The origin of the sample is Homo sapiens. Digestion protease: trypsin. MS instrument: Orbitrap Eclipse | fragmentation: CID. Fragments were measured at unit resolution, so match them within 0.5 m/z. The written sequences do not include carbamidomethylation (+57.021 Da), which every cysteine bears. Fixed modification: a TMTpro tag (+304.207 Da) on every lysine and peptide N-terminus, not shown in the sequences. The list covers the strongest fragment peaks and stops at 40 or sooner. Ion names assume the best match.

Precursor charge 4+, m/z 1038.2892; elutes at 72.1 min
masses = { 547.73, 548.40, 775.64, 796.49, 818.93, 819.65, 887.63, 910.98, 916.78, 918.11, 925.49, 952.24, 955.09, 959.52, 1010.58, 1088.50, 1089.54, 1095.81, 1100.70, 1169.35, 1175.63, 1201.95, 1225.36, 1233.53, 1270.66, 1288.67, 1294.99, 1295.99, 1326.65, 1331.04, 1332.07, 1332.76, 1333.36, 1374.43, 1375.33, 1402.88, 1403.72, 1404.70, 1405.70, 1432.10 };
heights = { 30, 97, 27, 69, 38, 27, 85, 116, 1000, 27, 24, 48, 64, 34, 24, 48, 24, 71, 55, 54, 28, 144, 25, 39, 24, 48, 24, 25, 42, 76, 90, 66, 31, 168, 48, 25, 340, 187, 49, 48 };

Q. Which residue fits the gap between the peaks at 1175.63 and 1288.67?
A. Spacing 113.04 -> leucine or isoleucine (L/I), residue mass 113.08.

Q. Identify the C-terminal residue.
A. K, lysine.

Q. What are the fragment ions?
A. y(2) 548.40, y(8)(2+) 775.64, y(10)(2+) 887.63, y(11)(2+) 952.24, y(13)(2+) 1095.81, y(14)(2+) 1169.35, y(18)(2+) 1374.43, y(18)(3+) 916.78, b(4) 796.49, b(5) 959.52, b(6) 1088.50, b(7) 1175.63, b(8) 1288.67, b(9) 1403.72, b(25)(3+) 1201.95, b(8)-H2O 1270.66, y(18)-NH3(3+) or y(18)-H2O(3+) 910.98, b(6) 13C 1089.54, b(9) 13C 1404.70

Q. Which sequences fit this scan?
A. FSQEYESIDPGQQFTWEHSNLEVNKPK - almost certain